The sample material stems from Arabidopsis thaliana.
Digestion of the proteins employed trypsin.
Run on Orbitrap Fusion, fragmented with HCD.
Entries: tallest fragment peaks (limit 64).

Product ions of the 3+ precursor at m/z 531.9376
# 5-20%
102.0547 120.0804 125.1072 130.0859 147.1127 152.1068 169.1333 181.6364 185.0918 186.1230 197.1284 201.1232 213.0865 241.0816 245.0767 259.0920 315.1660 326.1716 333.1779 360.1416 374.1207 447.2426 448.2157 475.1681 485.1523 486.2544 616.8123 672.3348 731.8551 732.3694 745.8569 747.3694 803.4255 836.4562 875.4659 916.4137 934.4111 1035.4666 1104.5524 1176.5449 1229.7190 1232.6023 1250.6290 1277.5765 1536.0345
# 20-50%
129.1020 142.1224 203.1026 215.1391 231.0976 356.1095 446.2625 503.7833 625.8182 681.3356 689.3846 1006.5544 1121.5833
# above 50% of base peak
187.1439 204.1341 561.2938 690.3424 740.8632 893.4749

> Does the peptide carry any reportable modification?
The answer is no.

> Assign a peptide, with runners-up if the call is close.
LTEEDLGFKDLEGK, very strong, 99%

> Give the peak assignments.
740.8632 y13++
893.4749 y8
690.3424 y12++
204.1341 y2
187.1439 a2
561.2938 y5
625.8182 y11++
231.0976 int(TE)
503.7833 y9++
681.3356 y12-H2O++
215.1391 b2
203.1026 int(TE-CO)
1121.5833 y10
356.1095 int(EED-H2O)
1006.5544 y9
689.3846 y6
129.1020 y1-H2O
446.2625 y4
241.0816 int(EE-H2O)
616.8123 y11-H2O++
836.4562 y7
475.1681 int(TEED)
447.2426 y8++
197.1284 b2-H2O
1250.6290 y11
374.1207 int(EED)
213.0865 int(TE-H2O)
147.1127 y1
731.8551 y13-H2O++
315.1660 y3-H2O
186.1230 y2-H2O
333.1779 y3
259.0920 int(EE)
130.0859 y1-NH3
1232.6023 y11-H2O
102.0547 immonium E
360.1416 int(TEE)
120.0804 immonium F
245.0767 int(ED)
875.4659 y8-H2O
1104.5524 y10-NH3
326.1716 b3-H2O
486.2544 int(KDLE)

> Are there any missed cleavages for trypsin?
Missed after K9; count 1.

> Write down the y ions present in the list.
y1, y2, y3, y4, y5, y6, y7, y8, y9, y10, y11, y12 and y13.

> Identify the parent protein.
Patellin-6 (PATL6, Q9SCU1), residues 118 to 131 (shared; other genes: 1).

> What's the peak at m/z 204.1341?
m/z 204.1341 is labelled y2, which refers to the last 2 residues (GK), charge 1+.